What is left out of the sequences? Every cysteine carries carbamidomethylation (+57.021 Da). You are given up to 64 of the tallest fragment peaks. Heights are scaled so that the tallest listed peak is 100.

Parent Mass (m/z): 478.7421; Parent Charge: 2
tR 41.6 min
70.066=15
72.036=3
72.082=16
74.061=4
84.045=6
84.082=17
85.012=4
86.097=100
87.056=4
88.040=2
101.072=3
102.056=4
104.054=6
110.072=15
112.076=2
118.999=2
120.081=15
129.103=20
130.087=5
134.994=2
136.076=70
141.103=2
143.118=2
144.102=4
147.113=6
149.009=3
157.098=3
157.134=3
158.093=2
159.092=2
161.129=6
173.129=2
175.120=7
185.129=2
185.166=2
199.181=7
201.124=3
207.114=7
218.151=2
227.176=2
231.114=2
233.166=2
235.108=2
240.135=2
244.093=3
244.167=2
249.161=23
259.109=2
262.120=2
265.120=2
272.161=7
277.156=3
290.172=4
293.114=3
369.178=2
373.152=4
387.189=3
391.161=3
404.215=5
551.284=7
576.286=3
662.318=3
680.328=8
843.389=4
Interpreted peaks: 147.11: y1 +K, 290.17: y2 +E(+14.02), 404.22: y3 +N, 551.28: y4 +F, 680.33: y5 +E, 843.39: y6 +Y, 277.16: b2 +LY, 129.10: y1-H2O, 130.09: y1-NH3, 272.16: y2-H2O, 387.19: y3-NH3, 662.32: y5-H2O, 249.16: a2, 262.12: int FN, 265.12: int YE-CO, 293.11: int YE, 373.15: int EFN-H2O, 391.16: int EFN, 84.05: immonium E-H2O, 84.08: immonium K-NH3, 86.10: immonium L/I, 87.06: immonium N, 102.06: immonium E, 120.08: immonium F, 136.08: immonium Y
Best candidate: LYEFNE(+14.02)K, probability 75%

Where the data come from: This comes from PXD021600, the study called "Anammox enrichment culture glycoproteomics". The study's record names Candidatus Kuenenia stuttgartensis and Candidatus Brocadia sapporoensis. Sample conditions: material: enrichment culture biomass. The proteins were cleaved with trypsin. Run on Q Exactive, fragmented with HCD.